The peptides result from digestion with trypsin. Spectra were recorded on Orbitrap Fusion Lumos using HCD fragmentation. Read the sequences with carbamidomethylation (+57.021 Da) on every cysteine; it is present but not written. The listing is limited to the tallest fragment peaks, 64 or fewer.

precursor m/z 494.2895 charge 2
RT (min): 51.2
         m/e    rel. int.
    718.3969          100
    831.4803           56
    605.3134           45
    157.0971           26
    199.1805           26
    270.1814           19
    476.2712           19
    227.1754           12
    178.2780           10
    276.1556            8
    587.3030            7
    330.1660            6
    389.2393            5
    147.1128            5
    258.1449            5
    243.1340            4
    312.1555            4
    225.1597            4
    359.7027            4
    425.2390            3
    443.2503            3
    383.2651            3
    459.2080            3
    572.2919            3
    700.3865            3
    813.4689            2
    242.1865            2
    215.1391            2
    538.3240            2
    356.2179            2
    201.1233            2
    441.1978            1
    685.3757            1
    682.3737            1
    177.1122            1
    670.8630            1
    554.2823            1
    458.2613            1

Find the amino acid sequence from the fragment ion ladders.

With m/z 494.2895 and charge 2+, the precursor has a neutral mass of 986.564 Da.

From the C-terminus, the y series, with water plus one proton (19.018) as its origin:
y1 147.1128: +128.0950 = K
y2 276.1556: +129.0428 = E
y3 389.2393: +113.0837 = L/I
y4 476.2712: +87.0319 = S
y5 605.3134: +129.0422 = E
y6 718.3969: +113.0835 = L/I
y7 831.4803: +113.0834 = L/I
Spacing between the final y ion and MH+: 156.09 = possibly R, or G + V (order not shown)

Take a proton (1.007) as the start and read the b series from the N-terminus:
b ion 157.0971: +156.0898 = possibly R, or G + V (order not shown)
b ion 270.1814: +113.0843 = L/I
b ion 383.2651: +113.0837 = L/I

Together the steps give <156.0898>LLESLEK, with each open stretch written as its mass. L = Leu or Ile.

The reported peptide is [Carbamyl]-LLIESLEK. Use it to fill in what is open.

156.0898 Da is [Carbamyl]-L, whose residues add up to 156.090.
Total: 986.565 Da calculated, 986.564 Da from the precursor.

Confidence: very likely, 85%
Peak identities:
147.1128	y1
157.0971	b1
199.1805	int(LI-CO)
201.1233	int(SL)
215.1391	int(IE-CO)
227.1754	int(LI)
242.1865	a2
243.1340	int(IE)
258.1449	y2-H2O
270.1814	b2
276.1556	y2
312.1555	int(IES-H2O)
330.1660	int(IES)
356.2179	int(LIE)
359.7027	y6(2+)
383.2651	b3
389.2393	y3
443.2503	int(LIES)
458.2613	y4-H2O
459.2080	int(ESLE)
476.2712	y4
587.3030	y5-H2O
605.3134	y5
700.3865	y6-H2O
718.3969	y6
813.4689	y7-H2O
831.4803	y7